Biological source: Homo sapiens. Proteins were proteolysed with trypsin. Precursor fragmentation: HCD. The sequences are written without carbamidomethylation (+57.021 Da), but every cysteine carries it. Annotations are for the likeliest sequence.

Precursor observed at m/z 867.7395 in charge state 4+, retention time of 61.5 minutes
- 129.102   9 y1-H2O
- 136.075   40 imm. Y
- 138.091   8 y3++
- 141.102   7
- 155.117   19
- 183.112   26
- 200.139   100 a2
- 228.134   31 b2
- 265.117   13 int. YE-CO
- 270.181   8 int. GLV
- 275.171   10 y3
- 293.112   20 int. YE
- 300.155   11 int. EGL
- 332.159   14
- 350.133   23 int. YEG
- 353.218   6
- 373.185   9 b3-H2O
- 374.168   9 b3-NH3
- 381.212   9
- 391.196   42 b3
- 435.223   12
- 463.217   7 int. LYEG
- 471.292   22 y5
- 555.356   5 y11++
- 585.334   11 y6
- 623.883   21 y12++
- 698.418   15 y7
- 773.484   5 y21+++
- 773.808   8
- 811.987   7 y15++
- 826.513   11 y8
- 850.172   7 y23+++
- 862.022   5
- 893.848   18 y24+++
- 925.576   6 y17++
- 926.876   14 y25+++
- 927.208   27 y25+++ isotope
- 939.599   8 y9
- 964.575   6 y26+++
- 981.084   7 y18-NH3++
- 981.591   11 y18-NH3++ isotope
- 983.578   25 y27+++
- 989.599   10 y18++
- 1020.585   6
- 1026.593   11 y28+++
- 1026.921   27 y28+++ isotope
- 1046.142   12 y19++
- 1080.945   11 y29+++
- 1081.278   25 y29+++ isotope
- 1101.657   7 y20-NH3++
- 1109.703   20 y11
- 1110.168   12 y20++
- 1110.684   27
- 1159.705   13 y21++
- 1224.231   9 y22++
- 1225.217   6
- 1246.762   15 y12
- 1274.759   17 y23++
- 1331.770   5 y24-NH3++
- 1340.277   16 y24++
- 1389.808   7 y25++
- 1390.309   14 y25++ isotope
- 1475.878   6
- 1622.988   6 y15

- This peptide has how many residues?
  Residue count: 31.

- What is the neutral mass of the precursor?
  With 1.00728 as the proton mass, (m/z − 1.00728) × 4 = 3466.929 Da.

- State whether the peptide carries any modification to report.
  No reportable modification.

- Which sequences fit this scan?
  NLYEGLVMTEVQIQKVFTKHGLLKLNPVGAK - 99%

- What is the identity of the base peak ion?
  The ion a2 gives the peak at m/z 200.139; it corresponds to the first 2 residues (NL), charge 1+, minus CO.

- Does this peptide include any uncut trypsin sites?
  Missed sites: 3, after K15, K19 and K24.